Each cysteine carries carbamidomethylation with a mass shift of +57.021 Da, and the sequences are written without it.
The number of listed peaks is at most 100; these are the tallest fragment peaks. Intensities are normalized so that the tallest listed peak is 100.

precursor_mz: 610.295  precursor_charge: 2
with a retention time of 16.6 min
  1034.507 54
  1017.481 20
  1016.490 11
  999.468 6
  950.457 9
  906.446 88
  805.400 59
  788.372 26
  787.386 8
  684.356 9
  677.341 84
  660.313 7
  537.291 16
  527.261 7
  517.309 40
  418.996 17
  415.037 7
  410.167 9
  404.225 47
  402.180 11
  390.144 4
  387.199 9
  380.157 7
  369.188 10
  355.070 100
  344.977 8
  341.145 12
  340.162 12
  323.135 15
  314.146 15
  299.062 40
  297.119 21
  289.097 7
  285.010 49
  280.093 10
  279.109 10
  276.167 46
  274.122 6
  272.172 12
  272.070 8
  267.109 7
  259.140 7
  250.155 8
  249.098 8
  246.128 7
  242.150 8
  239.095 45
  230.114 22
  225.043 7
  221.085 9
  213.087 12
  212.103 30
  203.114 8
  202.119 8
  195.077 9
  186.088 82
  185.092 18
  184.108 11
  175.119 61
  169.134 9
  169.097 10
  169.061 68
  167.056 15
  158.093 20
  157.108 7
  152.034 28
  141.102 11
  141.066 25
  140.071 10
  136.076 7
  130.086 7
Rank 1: GQQTQCLQTR
How sure: 99%
Mods: only the fixed ones | Elemental formula: C47H82N18O18S | Theoretical neutral mass: 1218.5775 Da | Explained intensity: 58% | Backbone bonds with an ion: 8 of 9 | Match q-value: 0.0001 | Taxon: Equus caballus | Measured neutral mass: 1218.575 Da | Order taken from the database: G1-Q2
Peaks accounted for:
  906.45 y7
  677.34 y5
  186.09 b2
  169.06 b2-NH3
  175.12 y1
  805.40 y6
  1034.51 y8
  404.23 y3
  276.17 y2
  517.31 y4
  212.10 internal QT-H2O
  788.37 y6-NH3
  230.11 internal QT
  297.12 b3-NH3
  1017.48 y8-NH3
  158.09 a2
  314.15 b3
  1016.49 y8-H2O
  402.18 internal QCL
  387.20 y3-NH3
  787.39 y6-H2O
  202.12 internal QT-CO
  242.15 internal LQ
  259.14 y2-NH3
  660.31 y5-NH3
  289.10 internal QC
  157.11 y1-H2O
  246.13 internal CL-CO
  274.12 internal CL
  390.14 internal TQC

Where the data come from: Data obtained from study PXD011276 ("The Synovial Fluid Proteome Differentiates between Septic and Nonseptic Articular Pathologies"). Taxonomy: Equus caballus. The sample: material: synovial fluid; health: healthy; collection: post mortem, abattoir; extract: ProteoMiner low-abundance protein enrichment, on-bead tryptic digest. The sample was digested using trypsin. Measured on Q Exactive.